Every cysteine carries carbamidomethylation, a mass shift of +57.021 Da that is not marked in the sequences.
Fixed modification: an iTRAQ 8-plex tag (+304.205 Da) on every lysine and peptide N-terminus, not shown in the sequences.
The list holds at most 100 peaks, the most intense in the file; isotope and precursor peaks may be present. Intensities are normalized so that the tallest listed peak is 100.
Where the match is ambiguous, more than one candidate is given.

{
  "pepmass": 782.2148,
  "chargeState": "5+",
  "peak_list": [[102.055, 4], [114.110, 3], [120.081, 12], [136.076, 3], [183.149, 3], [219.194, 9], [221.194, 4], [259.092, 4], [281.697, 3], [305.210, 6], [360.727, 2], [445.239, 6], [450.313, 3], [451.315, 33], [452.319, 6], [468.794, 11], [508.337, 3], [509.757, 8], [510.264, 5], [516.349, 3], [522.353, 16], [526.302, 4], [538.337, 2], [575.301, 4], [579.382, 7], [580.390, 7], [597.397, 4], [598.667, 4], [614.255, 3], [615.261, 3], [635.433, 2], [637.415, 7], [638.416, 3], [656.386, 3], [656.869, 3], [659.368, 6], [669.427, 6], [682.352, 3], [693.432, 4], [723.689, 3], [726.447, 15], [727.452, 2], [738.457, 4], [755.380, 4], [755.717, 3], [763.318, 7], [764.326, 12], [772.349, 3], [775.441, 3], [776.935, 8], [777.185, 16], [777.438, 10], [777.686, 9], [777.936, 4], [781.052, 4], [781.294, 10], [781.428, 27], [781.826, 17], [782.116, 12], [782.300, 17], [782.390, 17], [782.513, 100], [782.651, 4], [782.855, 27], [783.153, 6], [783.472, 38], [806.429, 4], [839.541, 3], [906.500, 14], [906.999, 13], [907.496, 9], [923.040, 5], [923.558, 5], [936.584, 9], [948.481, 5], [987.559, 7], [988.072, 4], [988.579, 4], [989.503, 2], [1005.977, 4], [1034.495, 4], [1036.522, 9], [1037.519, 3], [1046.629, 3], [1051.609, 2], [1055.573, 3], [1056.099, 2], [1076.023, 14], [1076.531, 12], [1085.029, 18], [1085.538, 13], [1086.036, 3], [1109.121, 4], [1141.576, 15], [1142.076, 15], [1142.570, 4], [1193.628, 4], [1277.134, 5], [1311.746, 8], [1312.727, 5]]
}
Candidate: M(+15.99)SQSLPFM(+15.99)ERPAALDGTLVGDVGFDPLGFAK
Match probability: 0.90
Other candidates: none
Modified residues: oxidation on M1 and oxidation on M8 | Theoretical neutral mass: 3906.0157 Da | Mass error: +5.6 ppm | Matched intensity: 27% | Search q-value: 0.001 | Protein: Uncharacterized protein (PTTT1_LOCUS17746, A0A8J9SU37) | Location: 59-89 | Organism: Phaeodactylum tricornutum | Order taken from the database: M1-L14, D15-G16, V19-D21, V22-F24
Fragment ions: y1 = 451.315, b17^2 = 1085.029, y2 = 522.353, b18^2 = 1141.576, b18^2 M+1 = 1142.076, y4 = 726.447, b17-18^2 = 1076.023, b17^2 M+1 = 1085.538, b17-18^2 M+1 = 1076.531, y6^2 = 468.794, y6 = 936.584, cleaved tag = 305.210, y1 M+1 = 452.319, y3 = 669.427, b21^2 = 1277.134, b14^2 = 948.481, b18^2 M+2 = 1142.570, b16^2 = 1034.495, E immonium = 102.055, y7^2 = 526.302, b17^2 M+2 = 1086.036, y5 = 839.541, reporter ion = 114.110, y4 M+1 = 727.452, y7 = 1051.609

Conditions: Sample origin: Phaeodactylum tricornutum. Sample details: material: cells. The sample was digested using trypsin. Instrument | LTQ Orbitrap Velos.